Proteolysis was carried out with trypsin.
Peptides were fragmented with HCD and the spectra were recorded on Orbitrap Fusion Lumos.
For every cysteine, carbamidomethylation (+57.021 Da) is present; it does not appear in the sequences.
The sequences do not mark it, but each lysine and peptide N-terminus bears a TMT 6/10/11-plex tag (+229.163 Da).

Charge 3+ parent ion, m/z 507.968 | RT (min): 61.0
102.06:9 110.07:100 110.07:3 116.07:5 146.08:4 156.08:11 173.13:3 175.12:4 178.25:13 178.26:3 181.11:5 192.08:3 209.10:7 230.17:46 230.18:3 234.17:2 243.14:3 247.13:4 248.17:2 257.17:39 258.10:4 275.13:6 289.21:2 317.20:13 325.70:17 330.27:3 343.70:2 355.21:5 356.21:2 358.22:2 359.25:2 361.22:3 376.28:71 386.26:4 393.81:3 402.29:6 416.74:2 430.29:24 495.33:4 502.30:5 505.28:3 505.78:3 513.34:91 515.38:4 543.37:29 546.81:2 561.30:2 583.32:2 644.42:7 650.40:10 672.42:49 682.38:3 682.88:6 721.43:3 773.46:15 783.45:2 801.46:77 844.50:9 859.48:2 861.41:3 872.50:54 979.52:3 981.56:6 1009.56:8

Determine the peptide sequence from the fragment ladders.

Precursor m/z = 507.968, charge = 3+, neutral mass = 1520.882 Da.

y-ion series, C-terminus onward, starting at 19.018 (water plus a proton):
y1 376.28: +357.26 = K(+229.16)
y2 513.34: +137.06 = H
y3 650.40: +137.06 = H
y4 721.43: +71.03 = A
y6 979.52: +258.09 = a gap consistent with E + E
Going from the last y ion to the whole peptide (MH+): 542.37 = a gap, not read here

Series: b; read from: N-terminus; start: a proton (1.007):
b1 317.20: +316.19 = S with the terminal +229.16
b2 430.29: +113.09 = L/I
b3 543.37: +113.08 = L/I
b4 672.42: +129.05 = E
b5 801.46: +129.04 = E
b6 872.50: +71.04 = A
b7 1009.56: +137.06 = H
Going from the last b ion to the whole peptide (MH+ minus water): 494.32 = perhaps H + K(+229.16) (order unknown)

So the match is SLLEEAHHK, and its mass works out to 1520.872 Da. The mass differences alone cannot distinguish L from I.

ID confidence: almost certain
Assigned peaks: 110.07: imm. H | 513.34: y2 | 801.46: b5 | 376.28: y1 | 872.50: b6 | 672.42: b4 | 230.17: intact tag | 257.17: y2^2 | 543.37: b3 | 430.29: b2 | 325.70: y3^2 | 773.46: a5 | 317.20: b1 | 650.40: y3 | 844.50: a6 | 102.06: imm. E | 1009.56: b7 | 209.10: internal-AH | 644.42: a4 | 981.56: a7 | 402.29: a2 | 275.13: internal-HH | 181.11: internal-AH-28 | 495.33: y2-18 | 247.13: internal-HH-28 | 515.38: a3 | 361.22: y4^2 | 505.78: b7^2+i | 721.43: y4 | 505.28: b7^2 | 243.14: internal-LE | 979.52: y6 | 416.74: y5-18^2 | 359.25: y1-17 | 289.21: a1 | 783.45: b5-18 | 546.81: y7^2